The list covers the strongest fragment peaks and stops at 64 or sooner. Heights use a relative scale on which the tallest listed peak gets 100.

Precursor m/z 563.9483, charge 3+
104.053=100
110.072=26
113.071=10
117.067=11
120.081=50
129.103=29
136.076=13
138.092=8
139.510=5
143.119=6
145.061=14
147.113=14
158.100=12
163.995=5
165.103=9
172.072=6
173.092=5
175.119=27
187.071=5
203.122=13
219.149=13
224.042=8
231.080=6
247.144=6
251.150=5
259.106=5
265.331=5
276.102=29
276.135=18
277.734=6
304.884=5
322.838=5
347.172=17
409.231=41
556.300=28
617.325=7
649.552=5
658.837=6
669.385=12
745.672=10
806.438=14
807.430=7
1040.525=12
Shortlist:
- SGMVFQAYHLFPHR [firm, 99%]
Molecular formula: C79H112N22O18S | Error: -0.9 ppm | Intensity explained: 66% | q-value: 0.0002 | Source protein: L-cystine import ATP-binding protein TcyC (tcyC, P39456) | Species: Bacillus subtilis | Neutral mass: 1688.823 Da | Residues whose order the peaks leave open: S1-G2, V4-Y8, P12-H13
Fragment annotation: 104.053 is immonium M; 120.081 is immonium F; 409.231 is y3; 276.102 is b3; 556.300 is y4; 175.119 is y1; 110.072 is immonium H; 276.135 is FQ internal; 347.172 is FQA internal; 806.438 is y6; 145.061 is b2; 219.149 is VF-CO internal; 136.076 is immonium Y; 669.385 is y5; 117.067 is a2; 247.144 is VF internal; 251.150 is HL internal

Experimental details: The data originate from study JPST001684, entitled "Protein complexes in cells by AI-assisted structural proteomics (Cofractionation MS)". Derived from Bacillus subtilis subsp. subtilis str. 168. Conditions of this sample: strain: 168. Digest: trypsin. The measurements were made on Q Exactive.